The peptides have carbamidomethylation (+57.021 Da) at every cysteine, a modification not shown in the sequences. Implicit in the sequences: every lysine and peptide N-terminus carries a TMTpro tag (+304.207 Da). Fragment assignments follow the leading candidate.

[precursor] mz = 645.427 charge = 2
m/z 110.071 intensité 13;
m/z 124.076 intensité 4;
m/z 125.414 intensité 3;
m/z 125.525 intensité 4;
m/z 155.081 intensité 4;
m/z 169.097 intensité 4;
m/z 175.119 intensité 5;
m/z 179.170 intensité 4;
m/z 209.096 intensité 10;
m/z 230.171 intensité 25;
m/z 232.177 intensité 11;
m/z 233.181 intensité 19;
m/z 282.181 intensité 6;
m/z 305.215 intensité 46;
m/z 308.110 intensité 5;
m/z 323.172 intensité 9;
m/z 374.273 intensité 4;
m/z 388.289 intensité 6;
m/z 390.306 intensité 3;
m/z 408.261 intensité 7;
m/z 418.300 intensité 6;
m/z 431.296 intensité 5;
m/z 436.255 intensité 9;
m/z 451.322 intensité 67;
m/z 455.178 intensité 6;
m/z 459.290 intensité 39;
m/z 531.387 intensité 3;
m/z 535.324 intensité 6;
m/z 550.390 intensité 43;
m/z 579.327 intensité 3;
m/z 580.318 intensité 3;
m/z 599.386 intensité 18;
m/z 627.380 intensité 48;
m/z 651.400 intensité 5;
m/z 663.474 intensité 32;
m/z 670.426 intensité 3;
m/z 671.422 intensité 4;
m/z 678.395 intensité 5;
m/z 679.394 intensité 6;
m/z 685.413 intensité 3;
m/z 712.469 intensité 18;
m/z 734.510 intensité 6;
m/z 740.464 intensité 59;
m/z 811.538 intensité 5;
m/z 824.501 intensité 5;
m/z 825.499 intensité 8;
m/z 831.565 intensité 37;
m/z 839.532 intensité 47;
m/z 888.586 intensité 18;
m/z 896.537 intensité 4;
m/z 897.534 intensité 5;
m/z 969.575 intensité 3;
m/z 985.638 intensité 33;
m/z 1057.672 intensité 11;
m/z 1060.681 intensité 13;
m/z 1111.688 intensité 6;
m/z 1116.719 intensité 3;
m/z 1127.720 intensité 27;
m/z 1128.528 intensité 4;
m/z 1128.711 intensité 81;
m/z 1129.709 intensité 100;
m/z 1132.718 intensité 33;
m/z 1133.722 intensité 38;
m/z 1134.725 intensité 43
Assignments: 282.18 [int. PAL], 305.22 [tag ion], 374.27 [a1], 431.30 [a2], 451.32 [y1], 459.29 [b2], 550.39 [y2], 599.39 [a4], 627.38 [b4], 663.47 [y3], 712.47 [a5], 734.51 [y4], 740.46 [b5], 811.54 [a6], 831.57 [y5], 839.53 [b6], 888.59 [y6]
Assignment: PGPALVK
Confidence: confident
Close rivals: none close
Modifications: only the fixed ones
Bond coverage: 6 of 6
Neutral mass: 1288.839 Da

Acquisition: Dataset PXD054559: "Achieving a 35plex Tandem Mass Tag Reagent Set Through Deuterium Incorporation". Biological source: Homo sapiens. Experimental condition: material: cells. Proteins were proteolysed with trypsin. The peptide ions were fragmented by HCD.